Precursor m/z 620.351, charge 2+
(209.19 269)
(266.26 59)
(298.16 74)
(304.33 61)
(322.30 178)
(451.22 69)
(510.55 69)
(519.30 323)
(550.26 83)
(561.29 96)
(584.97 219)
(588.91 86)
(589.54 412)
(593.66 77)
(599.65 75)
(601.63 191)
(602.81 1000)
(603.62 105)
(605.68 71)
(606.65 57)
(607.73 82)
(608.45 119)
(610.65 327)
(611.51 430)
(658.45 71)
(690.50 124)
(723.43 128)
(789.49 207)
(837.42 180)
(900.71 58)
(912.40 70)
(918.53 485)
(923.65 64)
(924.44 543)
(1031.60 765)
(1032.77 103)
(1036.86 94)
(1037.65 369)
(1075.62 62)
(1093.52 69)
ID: AHLEVETVTIK, 99%
Mods: none
Chemical formula: C55H94N14O18
Monoisotopic mass: 1238.6871 Da
Matched intensity: 41%
Bonds covered: 7 of 10
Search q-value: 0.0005
Taxon: Saccharomyces cerevisiae
Neutral mass: 1238.687 Da
Residues whose order the peaks leave open: T7-I10
Marked peaks: 209.19 b2 | 304.33 b3-H2O | 322.30 b3 | 451.22 b4 | 550.26 b5 | 561.29 y5 | 584.97 y10(2+) | 611.51 parent-H2O(2+) | 690.50 y6 | 789.49 y7 | 900.71 y8-H2O | 918.53 y8 | 1031.60 y9 | 1032.77 y9+i | 1075.62 b10-H2O | 1093.52 b10

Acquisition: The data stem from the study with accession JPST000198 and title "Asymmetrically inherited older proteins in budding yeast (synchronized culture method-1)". The sample was taken from Saccharomyces cerevisiae. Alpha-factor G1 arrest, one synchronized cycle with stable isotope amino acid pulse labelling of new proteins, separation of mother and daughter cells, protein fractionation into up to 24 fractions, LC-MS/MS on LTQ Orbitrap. Sample details: material: mother cells; treatment: alpha-factor synchronization; time: one cell cycle after G1 release; fraction: fraction 9. The peptides come from proteins digested with trypsin. The instrument used was LTQ Orbitrap. Fragment m/z values are accurate only to about 0.5.